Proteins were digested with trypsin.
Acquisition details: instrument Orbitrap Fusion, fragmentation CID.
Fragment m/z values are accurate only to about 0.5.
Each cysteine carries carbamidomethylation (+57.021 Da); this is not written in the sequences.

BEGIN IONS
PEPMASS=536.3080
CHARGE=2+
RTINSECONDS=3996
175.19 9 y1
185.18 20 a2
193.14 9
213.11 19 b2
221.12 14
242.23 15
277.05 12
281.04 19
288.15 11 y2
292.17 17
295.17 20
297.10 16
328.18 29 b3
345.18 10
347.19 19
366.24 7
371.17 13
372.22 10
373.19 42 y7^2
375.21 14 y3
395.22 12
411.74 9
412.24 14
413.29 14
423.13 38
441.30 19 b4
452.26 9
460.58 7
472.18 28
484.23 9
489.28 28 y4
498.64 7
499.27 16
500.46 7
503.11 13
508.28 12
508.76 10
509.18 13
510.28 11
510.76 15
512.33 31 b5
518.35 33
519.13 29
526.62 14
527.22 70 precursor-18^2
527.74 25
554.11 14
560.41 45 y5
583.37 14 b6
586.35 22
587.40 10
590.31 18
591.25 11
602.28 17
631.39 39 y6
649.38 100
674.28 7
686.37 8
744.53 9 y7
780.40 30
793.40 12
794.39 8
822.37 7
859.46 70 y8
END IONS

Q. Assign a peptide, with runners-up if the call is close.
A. LVDLAANSLR
Match probability: 0.99

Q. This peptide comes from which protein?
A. WD repeat-containing protein 75 second beta-propeller domain-containing protein (AB1Y20_010297, A0AB34K7Y9), residues 367 to 376.

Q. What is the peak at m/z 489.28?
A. m/z 489.28 is labelled y4, which refers to the last 4 residues (NSLR), charge 1+.